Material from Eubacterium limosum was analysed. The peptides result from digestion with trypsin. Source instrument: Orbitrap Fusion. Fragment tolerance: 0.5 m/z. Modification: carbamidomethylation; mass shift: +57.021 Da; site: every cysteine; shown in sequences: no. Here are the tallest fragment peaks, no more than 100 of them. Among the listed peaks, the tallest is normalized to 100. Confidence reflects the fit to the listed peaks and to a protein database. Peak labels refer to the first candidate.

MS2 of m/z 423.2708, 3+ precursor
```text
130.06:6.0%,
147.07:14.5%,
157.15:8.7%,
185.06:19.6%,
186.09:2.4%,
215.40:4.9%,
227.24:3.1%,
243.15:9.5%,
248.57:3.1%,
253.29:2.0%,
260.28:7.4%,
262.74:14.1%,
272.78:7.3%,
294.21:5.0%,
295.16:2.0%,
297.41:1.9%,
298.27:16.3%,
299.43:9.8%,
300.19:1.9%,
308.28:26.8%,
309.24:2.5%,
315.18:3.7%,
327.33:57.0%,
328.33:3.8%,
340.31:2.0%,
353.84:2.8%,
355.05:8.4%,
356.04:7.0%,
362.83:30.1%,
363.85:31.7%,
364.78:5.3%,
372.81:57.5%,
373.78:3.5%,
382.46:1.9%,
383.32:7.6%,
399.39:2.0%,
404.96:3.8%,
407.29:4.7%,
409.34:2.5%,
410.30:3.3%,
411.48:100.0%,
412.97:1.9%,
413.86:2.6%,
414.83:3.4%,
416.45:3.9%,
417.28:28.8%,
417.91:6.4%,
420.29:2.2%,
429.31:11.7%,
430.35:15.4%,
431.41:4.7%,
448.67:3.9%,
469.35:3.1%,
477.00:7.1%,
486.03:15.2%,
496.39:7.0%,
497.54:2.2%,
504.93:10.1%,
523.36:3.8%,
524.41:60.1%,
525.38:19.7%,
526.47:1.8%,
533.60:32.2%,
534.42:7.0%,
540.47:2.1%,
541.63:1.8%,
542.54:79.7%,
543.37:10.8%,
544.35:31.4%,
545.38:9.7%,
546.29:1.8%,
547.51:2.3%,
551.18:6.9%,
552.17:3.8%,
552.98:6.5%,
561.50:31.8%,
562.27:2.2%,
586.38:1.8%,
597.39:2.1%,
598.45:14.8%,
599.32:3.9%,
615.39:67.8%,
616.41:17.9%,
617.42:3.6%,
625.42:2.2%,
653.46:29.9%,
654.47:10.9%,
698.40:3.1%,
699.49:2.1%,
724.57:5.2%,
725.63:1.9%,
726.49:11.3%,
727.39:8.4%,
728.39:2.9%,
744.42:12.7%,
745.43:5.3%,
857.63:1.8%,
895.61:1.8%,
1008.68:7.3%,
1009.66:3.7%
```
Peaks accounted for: 130.06: y1-NH3, 147.07: y1, 157.15: a2, 185.06: b2, 243.15: y2-NH3, 260.28: y2, 262.74: b5^2, 298.27: b3, 308.28: y6^2, 327.33: b6^2, 362.83: b7^2, 363.85: y7-H2O^2, 372.81: y7^2, 417.28: precursor-H2O^3, 429.31: y8^2, 430.35: y4, 431.41: y4 iso1, 486.03: y9^2, 504.93: b10^2, 524.41: b5, 525.38: b5 iso1, 542.54: y10^2, 544.35: y5, 545.38: y5 iso1, 561.50: b11^2, 615.39: y6, 616.41: y6 iso1, 653.46: b6, 654.47: b6 iso1, 724.57: b7, 725.63: b7 iso1, 744.42: y7, 745.43: y7 iso1, 895.61: b9, 1008.68: b10, 1009.66: b10 iso1
Candidate: ALLLLEANGLIK - near certain
Molecular formula: C59H106N14O16; Matched intensity: 67%; Bond coverage: 10 of 11; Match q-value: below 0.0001; Precursor neutral mass: 1266.791 Da